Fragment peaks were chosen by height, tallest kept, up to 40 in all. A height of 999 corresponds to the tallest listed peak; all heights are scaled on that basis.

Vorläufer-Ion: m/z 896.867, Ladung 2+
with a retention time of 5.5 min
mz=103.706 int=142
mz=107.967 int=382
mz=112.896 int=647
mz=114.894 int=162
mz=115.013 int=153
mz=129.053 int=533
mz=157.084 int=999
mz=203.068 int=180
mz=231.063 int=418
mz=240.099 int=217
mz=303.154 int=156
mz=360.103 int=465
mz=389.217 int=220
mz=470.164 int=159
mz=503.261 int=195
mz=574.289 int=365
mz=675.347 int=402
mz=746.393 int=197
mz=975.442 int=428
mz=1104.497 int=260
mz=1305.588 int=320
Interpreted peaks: b3 = 360.10 | y9 = 975.44 | b2 = 231.06 | y6 = 675.35 | y5 = 574.29 | y12 = 1305.59 | y10 = 1104.50 | y3 = 389.22 | y7 = 746.39 | y4 = 503.26 | a2 = 203.07 | b4-H2O = 470.16
Peptide matches: {"DDEQSNEDNATANNQK": "secure"}
Mods: none | Monoisotopic mass: 1791.7143 Da | Cleavages seen: 10 of 15 | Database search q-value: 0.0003 | Protein match: Mitochondrial intermembrane space import and assembly protein 40 (MIA40, P36046) | Species: Saccharomyces cerevisiae | Precursor neutral mass: 1791.719 Da | Residues the ladder does not order: S5-N6, D8-N9, N14-K16

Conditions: Sample origin: Saccharomyces cerevisiae. The study screens AMPylated (and phosphorylated) proteins in yeast mitochondria from wild-type cells and cells lacking the SelO-family AMPylase Fmp40. Percoll-purified mitochondria from both strains were analysed label-free, alongside Trx3-myc pull-downs from both backgrounds. A role for Atp16 serine 29 modification in ATP synthase coupling was then tested with point mutants. Protease used: trypsin. The fragments were produced by HCD.